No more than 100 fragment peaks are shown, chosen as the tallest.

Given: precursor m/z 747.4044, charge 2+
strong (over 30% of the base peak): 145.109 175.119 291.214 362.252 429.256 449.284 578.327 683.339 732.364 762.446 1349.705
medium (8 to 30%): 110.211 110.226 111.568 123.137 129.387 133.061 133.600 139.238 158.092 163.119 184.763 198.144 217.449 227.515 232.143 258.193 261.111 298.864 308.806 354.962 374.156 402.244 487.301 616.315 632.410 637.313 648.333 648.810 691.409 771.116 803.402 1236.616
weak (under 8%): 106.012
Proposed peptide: (+144.10)-LGNSTDALESAK(+144.10), 99%
PTMs: an iTRAQ 4-plex tag on the N-terminus and an iTRAQ 4-plex tag on K12; Precursor error: -2.3 ppm; Explained intensity: 52%; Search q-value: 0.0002; Measured neutral mass: 1492.794 Da
Peak labels: 291.214 is y1, 145.109 is whole tag, 449.284 is y3, 362.252 is y2, 732.364 is b6, 762.446 is y6, 429.256 is b3, 578.327 is y4, 1236.616 is y11, 691.409 is y5, 258.193 is b1, 803.402 is b7

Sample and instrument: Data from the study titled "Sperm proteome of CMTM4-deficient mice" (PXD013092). The biological source of the sample is Mus musculus. Enzymatic digestion was performed using trypsin. Data acquired on Q Exactive.